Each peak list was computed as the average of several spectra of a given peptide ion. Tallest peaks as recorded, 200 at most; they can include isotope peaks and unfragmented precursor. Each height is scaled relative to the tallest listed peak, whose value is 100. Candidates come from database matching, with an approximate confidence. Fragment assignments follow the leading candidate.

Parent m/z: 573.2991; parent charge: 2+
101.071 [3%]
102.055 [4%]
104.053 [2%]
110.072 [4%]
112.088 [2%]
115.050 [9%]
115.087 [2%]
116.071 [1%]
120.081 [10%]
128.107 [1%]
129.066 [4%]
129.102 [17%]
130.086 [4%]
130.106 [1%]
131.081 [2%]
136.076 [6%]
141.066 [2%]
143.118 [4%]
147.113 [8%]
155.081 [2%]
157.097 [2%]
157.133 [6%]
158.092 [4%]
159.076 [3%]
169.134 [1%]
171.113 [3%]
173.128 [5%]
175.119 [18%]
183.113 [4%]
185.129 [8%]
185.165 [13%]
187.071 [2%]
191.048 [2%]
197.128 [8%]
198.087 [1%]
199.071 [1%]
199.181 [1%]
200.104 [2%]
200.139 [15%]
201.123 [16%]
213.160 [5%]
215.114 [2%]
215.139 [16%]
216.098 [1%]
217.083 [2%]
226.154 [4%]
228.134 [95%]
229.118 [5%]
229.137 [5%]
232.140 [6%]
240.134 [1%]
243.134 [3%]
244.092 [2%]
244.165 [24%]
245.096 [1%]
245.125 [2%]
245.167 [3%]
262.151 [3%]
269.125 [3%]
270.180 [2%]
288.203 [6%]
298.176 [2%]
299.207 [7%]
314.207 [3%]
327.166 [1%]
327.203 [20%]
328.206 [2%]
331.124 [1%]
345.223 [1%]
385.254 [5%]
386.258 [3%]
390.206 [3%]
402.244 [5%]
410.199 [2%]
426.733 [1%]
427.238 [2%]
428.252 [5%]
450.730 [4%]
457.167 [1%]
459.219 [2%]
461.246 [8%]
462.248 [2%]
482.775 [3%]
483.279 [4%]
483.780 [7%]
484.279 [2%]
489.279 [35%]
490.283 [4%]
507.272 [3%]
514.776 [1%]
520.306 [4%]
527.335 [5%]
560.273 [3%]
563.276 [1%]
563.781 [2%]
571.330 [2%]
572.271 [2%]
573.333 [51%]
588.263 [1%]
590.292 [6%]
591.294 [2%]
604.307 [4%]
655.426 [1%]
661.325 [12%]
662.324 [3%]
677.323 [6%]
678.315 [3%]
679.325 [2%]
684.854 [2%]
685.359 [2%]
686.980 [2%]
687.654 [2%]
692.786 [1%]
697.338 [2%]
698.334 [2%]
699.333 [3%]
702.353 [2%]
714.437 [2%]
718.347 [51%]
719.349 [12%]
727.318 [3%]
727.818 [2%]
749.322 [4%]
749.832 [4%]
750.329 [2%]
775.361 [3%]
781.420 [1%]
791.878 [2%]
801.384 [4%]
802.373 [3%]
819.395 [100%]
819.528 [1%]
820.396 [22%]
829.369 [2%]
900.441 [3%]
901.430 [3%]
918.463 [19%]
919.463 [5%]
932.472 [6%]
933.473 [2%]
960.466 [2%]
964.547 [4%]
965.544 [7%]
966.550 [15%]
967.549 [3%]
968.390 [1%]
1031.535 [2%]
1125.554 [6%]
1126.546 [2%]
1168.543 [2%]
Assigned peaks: y1 +R = 175.12 | y2 +G = 232.14 | y3 +I = 345.22 | y4 +G = 402.24 | y5 +S = 489.28 | y6 +D = 604.31 | y7 +G = 661.33 | y8 +G = 718.35 | y9 +T = 819.40 | y9^2 = 410.20 | y10 +V = 918.46 | b1 +(carb)-A = 115.05 | b2 +L = 228.13 | b3 +V = 327.20 | b4 +T = 428.25 | y1-17 = 158.09 | y2-17 = 215.11 | y9-17 = 802.37 | y10-17 = 901.43 | y10-18^2 = 450.73 | y11-18^2 = 507.27 | a2 = 200.14 | a3 = 299.21 | internal TG-28 = 131.08 | internal TG-18 = 141.07 | internal GI-28 = 143.12 | internal TG = 159.08 | internal GI = 171.11 | internal VT-28 = 173.13 | internal VT-18 = 183.11 | internal LV-28 = 185.17 | internal TGG-18 = 198.09 | internal VT = 201.12 | internal LV = 213.16 | internal TGG = 216.10 | internal LVT = 314.21 | internal TGGD = 331.12 | imm R-17 = 112.09 | b2 M+1 = 229.14 | b3 M+1 = 328.21 | y5 M+1 = 490.28 | y7 M+1 = 662.32 | y8 M+1 = 719.35 | y9 M+1 = 820.40 | y10 M+1 = 919.46
Proposed peptide: (carb)-ALVTGGDSGIGR
Match confidence: near certain
Lower-ranked matches: nothing close
Chemical formula: C46H80N16O18 | Calculated mass: 1144.5837 Da | Cleavages seen: 11 of 11 | Species: Escherichia coli

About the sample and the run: Source organism: Escherichia coli. Fragmentation was done with HCD.